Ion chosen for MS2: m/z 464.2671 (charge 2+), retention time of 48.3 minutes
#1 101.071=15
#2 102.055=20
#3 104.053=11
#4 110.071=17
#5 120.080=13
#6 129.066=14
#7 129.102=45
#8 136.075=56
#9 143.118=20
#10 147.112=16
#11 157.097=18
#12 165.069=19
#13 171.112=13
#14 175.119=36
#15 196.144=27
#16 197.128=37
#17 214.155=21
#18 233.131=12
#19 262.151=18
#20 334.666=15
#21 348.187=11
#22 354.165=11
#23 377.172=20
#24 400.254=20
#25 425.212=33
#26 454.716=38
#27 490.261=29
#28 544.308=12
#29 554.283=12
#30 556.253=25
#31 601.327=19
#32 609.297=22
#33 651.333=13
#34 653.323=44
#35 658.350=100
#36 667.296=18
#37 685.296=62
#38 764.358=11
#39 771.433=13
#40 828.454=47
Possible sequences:
- VGIGGPVGSGK (near certain)
Mods: none
Calculated monoisotopic mass: 926.5185 Da
Precursor error: +1.2 ppm
Explained intensity: 28%
Residues whose order the peaks leave open: P6-V7, G8-G10
What each peak is: {"a2": 129.102, "y1": 147.112, "b2": 157.097, "y4": 348.187, "y6": 544.308, "y7": 601.327, "y8": 658.350, "y9": 771.433, "y10": 828.454}

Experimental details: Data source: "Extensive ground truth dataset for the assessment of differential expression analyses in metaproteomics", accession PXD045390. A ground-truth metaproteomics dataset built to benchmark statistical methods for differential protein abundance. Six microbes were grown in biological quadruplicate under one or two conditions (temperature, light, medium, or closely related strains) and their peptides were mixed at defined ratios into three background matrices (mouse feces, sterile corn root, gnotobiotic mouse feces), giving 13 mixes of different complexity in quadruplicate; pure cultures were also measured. Protease for the digest: trypsin. The measurements used Orbitrap Exploris 480 as the mass spectrometer and HCD for fragmentation.